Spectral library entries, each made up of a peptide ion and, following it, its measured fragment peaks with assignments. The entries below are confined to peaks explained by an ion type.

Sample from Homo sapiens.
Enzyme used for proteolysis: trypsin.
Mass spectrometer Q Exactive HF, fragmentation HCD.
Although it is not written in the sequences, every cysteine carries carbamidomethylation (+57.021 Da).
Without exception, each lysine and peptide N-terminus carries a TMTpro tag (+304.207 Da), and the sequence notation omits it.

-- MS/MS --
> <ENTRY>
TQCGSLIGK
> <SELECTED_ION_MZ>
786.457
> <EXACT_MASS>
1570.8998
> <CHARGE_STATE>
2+
# MZ|I|ion
1166.651|85|y8
1121.596|131|b8
1064.575|531|b7
1038.598|164|y7
1036.583|55|a7
951.491|575|b6
933.480|128|b6-H2O
923.496|182|a6
878.564|173|y6
838.406|437|b5
821.542|94|y5
820.394|81|b5-H2O
810.411|108|a5
777.950|97|p-NH3++
777.454|62|p-H2O++
751.373|130|b4
734.511|162|y4
694.351|174|b3
666.357|98|a3
621.426|395|y3
534.321|236|b2
516.311|61|b2-H2O
508.342|999|y2
451.320|592|y1
406.262|339|b1
378.267|74|a1
305.215|357|tag ion
P(correct): 99%

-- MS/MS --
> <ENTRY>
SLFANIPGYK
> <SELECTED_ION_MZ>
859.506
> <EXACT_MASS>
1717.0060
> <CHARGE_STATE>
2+
# MZ|I|ion
1267.699|17|b9
1213.690|23|y8
1066.623|46|y7
995.588|36|y6
950.565|311|b6
922.570|111|a6
881.544|78|y5
837.480|556|b5
809.488|65|a5
768.459|999|y4
723.437|177|b4
695.442|21|a4
671.406|57|y3
652.400|208|b3
624.406|57|a3
614.382|40|y2
505.331|158|b2
487.319|33|b2-H2O
477.336|51|a2
451.320|232|y1
392.247|205|b1
364.252|24|a1
325.186|23|internal-NIP
305.215|127|tag ion
P(correct): 90%